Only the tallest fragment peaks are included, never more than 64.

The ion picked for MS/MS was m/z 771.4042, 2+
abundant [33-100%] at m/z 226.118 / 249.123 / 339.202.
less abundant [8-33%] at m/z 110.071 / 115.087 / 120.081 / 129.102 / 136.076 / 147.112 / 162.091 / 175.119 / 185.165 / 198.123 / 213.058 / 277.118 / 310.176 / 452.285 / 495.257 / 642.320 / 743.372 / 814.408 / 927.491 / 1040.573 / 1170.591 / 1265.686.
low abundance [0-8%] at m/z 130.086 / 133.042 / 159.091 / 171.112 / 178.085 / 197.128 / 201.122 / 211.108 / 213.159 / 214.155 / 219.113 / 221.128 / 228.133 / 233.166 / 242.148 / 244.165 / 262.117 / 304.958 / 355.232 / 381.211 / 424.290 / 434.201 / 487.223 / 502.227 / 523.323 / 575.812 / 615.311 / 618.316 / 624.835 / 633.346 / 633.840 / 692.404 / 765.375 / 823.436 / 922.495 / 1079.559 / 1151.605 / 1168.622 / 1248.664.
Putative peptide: [Delta:H(2)C(2)]-SYPQLLATFNAYK
Confidence in the match: fair
Neutral mass: 1540.794 Da
Ion assignments: a2+ at 249.12, PQ internal at 226.12, PQL internal at 339.20, y7+ at 814.41, y9+ at 1040.57, imm. F at 120.08, y8+ at 927.49, imm. Y at 136.08, y1-H2O+ at 129.10, y11+ at 1265.69, b2+ at 277.12, y6+ at 743.37, PQ-CO internal at 198.12, y5+ at 642.32, y1+ at 147.11, y2+ at 310.18, y4+ at 495.26, PQLL internal at 452.29, y10-NH3+ at 1151.61, QL internal at 242.15, y10+ at 1168.62, y3+ at 381.21, b4+ at 502.23, y1-NH3+ at 130.09, y11++ at 633.35, PQLLA internal at 523.32, y11-NH3++ at 624.84, ATFN internal at 434.20, QL-CO internal at 214.16, b5+ at 615.31, QLL internal at 355.23, y11-NH3+ at 1248.66, FN internal at 262.12, y10-H2O++ at 575.81

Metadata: The sample was obtained from Dreissena polymorpha. Proteins were cut into peptides with trypsin. The data come from Q Exactive.